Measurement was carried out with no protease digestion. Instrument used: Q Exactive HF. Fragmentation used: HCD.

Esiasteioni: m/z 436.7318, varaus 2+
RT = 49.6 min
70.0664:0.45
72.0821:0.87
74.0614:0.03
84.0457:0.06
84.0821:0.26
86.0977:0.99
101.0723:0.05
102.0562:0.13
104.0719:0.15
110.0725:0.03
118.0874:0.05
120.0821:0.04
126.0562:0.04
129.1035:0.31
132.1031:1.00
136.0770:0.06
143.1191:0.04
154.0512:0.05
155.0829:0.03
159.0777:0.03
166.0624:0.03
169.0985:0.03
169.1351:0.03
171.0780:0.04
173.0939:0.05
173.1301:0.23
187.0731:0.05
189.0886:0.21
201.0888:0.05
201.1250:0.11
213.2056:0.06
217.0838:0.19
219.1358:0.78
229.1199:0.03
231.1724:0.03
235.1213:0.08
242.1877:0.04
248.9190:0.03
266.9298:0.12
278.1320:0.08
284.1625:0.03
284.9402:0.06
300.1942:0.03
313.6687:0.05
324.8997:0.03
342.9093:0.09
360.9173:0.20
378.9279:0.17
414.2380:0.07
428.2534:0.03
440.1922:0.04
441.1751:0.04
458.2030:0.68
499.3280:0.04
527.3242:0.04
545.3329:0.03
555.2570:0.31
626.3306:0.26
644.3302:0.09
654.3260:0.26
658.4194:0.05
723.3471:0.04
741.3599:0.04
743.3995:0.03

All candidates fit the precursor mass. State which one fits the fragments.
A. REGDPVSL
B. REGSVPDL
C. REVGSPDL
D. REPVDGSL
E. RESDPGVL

A (REGDPVSL).

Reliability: confident, 98%
Matched peaks:
imm. P: 70.0664
imm. V: 72.0821
imm. E-H2O: 84.0457
imm. L/I: 86.0977
imm. E: 102.0562
y1: 132.1031
internal-EG-CO: 159.0777
internal-EG: 187.0731
y2-H2O: 201.1250
y2: 219.1358
b5^2: 278.1320
internal-PVS: 284.1625
y3-H2O: 300.1942
b4-H2O: 440.1922
b4-NH3: 441.1751
b4: 458.2030
b5: 555.2570
a6: 626.3306
b6: 654.3260
b7-H2O: 723.3471
b7: 741.3599